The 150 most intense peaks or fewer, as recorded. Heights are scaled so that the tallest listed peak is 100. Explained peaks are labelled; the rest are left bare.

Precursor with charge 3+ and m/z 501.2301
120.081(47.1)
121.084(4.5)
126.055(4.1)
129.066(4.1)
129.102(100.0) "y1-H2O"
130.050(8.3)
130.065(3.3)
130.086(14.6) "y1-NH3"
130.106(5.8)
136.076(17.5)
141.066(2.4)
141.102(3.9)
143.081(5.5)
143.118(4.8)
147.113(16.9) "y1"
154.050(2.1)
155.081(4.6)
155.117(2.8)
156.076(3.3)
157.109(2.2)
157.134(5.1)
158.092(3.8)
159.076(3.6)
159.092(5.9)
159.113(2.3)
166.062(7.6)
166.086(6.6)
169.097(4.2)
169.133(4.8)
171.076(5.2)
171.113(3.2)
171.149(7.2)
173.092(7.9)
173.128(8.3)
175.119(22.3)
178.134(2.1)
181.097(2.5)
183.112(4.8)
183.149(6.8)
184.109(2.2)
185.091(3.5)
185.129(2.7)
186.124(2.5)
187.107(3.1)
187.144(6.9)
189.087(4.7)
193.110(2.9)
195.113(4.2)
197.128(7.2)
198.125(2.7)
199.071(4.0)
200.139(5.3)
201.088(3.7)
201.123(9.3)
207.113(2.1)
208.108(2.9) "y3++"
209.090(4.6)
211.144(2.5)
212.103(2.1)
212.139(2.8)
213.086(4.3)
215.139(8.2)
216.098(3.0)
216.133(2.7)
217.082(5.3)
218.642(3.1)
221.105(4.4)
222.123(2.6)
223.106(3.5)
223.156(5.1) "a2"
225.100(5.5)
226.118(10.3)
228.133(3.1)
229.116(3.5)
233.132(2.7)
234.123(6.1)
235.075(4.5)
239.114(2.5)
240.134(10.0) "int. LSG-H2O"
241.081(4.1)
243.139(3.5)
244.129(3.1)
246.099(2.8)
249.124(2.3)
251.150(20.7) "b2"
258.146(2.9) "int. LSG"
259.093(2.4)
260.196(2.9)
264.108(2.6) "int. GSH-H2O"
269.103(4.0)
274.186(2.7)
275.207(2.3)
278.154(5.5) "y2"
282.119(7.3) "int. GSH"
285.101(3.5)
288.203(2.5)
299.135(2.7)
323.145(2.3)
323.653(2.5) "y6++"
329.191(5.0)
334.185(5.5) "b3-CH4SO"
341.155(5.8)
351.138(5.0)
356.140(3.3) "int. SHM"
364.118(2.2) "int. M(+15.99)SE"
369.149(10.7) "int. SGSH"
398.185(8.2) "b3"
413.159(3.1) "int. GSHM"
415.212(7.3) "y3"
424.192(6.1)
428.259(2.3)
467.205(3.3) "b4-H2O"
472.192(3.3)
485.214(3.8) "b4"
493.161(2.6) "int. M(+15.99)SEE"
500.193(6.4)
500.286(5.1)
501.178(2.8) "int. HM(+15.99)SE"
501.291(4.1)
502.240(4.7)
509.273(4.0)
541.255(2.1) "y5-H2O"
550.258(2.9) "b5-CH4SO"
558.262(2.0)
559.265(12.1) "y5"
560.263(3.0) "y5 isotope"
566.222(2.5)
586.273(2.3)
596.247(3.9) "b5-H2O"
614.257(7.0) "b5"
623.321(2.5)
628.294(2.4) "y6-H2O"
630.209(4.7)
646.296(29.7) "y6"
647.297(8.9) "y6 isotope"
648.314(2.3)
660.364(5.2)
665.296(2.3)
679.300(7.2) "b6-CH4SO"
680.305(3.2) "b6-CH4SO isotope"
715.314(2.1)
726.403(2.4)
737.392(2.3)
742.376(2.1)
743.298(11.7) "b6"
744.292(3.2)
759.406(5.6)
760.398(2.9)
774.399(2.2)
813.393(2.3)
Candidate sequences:
1. IHM(+15.99)SEELSGSHMK, 99%
Modified residues: oxidation on M3; Calculated mass: 1500.6701 Da; Share of listed intensity explained: 39%; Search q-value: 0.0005; Neutral mass: 1500.668 Da; Residues the ladder does not order: I1-H2, G9-S10

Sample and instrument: Digestion protease: trypsin. Mass spectrometer: Q Exactive. Fragmentation method: HCD.